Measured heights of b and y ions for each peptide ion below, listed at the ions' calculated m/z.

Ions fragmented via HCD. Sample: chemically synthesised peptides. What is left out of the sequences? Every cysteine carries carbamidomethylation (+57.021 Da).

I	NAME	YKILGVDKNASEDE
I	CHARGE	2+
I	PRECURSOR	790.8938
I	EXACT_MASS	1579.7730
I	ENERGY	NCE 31
peak_mz|relative abundance [%]|Ion
148.060|49|y1
263.087|21|y2
292.166|100|b2
392.130|5|y3
405.250|63|b3
518.334|23|b4
595.332|5|b11 2+
659.854|11|b12 2+
674.424|12|b6
709.362|19|y13 2+
717.367|20|b13 2+
789.451|7|b7
792.337|17|y7
907.364|18|y8
1006.432|10|y9
1063.454|54|y10
1102.625|8|b10
1176.538|58|y11
1289.622|40|y12
//

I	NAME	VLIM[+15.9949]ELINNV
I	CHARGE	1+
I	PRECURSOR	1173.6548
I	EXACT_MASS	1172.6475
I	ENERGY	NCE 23
peak_mz|relative abundance [%]|Ion
473.279|6|b4
572.340|6|y5
602.322|33|b5
701.383|9|y6
715.406|100|b6
828.490|97|b7
848.418|12|y7
942.533|33|b8
961.502|7|y8
1056.576|43|b9
//

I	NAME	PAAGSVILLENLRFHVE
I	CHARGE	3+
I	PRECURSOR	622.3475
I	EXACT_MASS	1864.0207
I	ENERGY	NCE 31
peak_mz|relative abundance [%]|Ion
148.060|9|y1
169.097|100|b2
240.134|35|b3
247.129|29|y2
297.156|26|b4
384.188|26|y3
400.724|1|y6 2+
457.746|5|y7 2+
483.256|20|b6
522.267|5|y8 2+
578.809|12|y9 2+
596.340|29|b7
635.351|19|y10 2+
667.893|13|b13 2+
687.357|13|y5
691.893|24|y11 2+
709.424|12|b8
741.427|25|y12 2+
784.943|11|y13 2+
800.441|8|y6
809.957|18|b15 2+
813.454|28|y14 2+
822.508|2|b9
848.973|66|y15 2+
884.491|44|y16 2+
914.484|19|y7
951.551|1|b10
1043.527|29|y8
1156.611|28|y9
1269.695|22|y10
1382.779|8|y11
1481.848|2|y12
//

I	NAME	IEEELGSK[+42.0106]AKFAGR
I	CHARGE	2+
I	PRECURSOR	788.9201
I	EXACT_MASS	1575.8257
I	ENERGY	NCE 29
peak_mz|relative abundance [%]|Ion
175.119|5|y1
232.140|8|y2
243.134|34|b2
303.178|15|y3
372.177|25|b3
450.246|26|y4
453.761|4|y8 2+
482.272|14|y9 2+
501.219|28|b4
538.814|25|y10 2+
578.341|17|y5
603.336|22|y11 2+
614.303|7|b5
649.378|24|y6
667.857|52|y12 2+
732.378|30|y13 2+
819.484|15|y7
906.516|16|y8
963.537|100|y9
1076.621|37|y10
1205.664|16|y11
1274.663|2|b11
1334.706|18|y12
//

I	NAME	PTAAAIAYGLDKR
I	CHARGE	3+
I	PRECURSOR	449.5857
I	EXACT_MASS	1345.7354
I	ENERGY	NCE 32
peak_mz|relative abundance [%]|Ion
152.111|4|y2 2+
175.119|29|y1
199.108|17|b2
266.166|5|y4 2+
270.145|14|b3
294.677|19|y5 2+
303.214|92|y2
341.182|23|b4
376.208|34|y6 2+
411.727|19|y7 2+
412.219|76|b5
418.241|20|y3
468.269|10|y8 2+
503.788|11|y9 2+
525.303|34|b6
531.325|13|y4
539.306|15|y10 2+
574.825|15|y11 2+
588.346|100|y5
596.340|16|b7
625.349|13|y12 2+
751.410|64|y6
822.447|63|y7
935.531|14|y8
1006.568|6|y9
1077.605|4|y10
//

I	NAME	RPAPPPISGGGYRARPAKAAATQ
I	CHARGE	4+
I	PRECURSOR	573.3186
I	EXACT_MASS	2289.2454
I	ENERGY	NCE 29
peak_mz|relative abundance [%]|Ion
147.076|56|y1
211.629|17|b4 2+
248.124|15|y2
254.161|3|b2
260.156|29|b5 2+
308.682|17|b6 2+
325.198|16|b3
365.224|1|b7 2+
408.740|1|b8 2+
422.251|9|b4
511.951|5|b15 3+
521.278|2|y16 3+
623.674|2|y19 3+
634.359|2|b19 3+
656.025|5|y20 3+
658.038|10|b20 3+
680.876|1|y13 2+
681.717|64|b21 3+
689.373|1|b14 2+
709.387|72|y14 2+
712.055|2|y22 3+
715.399|100|b22 3+
737.897|4|y15 2+
781.413|20|y16 2+
837.955|4|y17 2+
886.482|7|y18 2+
935.008|1|y19 2+
//